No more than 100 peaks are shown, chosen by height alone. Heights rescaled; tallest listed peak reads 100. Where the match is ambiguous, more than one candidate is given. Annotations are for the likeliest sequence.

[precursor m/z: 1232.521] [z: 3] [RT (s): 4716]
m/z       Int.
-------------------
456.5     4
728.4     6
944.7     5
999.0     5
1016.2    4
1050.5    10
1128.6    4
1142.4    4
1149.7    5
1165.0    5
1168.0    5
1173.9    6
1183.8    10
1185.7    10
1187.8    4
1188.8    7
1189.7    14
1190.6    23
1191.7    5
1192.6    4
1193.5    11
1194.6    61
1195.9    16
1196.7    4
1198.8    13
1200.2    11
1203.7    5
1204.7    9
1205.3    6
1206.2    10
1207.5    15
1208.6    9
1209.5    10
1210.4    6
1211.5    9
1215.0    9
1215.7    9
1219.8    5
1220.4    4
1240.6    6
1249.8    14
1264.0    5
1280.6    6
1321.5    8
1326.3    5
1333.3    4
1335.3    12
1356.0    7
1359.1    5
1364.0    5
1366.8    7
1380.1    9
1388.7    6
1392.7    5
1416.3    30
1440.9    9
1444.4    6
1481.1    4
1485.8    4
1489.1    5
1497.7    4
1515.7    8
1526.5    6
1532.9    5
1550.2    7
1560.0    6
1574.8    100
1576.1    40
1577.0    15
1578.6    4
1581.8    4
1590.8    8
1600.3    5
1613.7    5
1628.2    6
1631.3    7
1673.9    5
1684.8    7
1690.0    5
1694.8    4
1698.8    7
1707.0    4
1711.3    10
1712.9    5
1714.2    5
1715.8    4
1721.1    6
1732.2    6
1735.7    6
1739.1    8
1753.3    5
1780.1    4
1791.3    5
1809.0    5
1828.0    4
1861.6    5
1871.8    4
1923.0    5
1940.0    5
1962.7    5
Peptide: unidentified
Precursor neutral mass: 3694.541 Da

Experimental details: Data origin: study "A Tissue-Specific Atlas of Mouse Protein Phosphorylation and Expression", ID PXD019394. This one is from Mus musculus. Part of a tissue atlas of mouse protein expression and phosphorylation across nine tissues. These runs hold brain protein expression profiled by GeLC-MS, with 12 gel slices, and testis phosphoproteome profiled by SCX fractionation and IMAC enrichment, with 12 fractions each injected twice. Sample conditions: run type: fraction series; material: brain; extract: whole proteome, in-gel tryptic digest; fraction: 3. For digestion, trypsin was used. Instrument: LTQ Orbitrap; fragmentation: CID. Fragment m/z values are accurate only to about 0.5.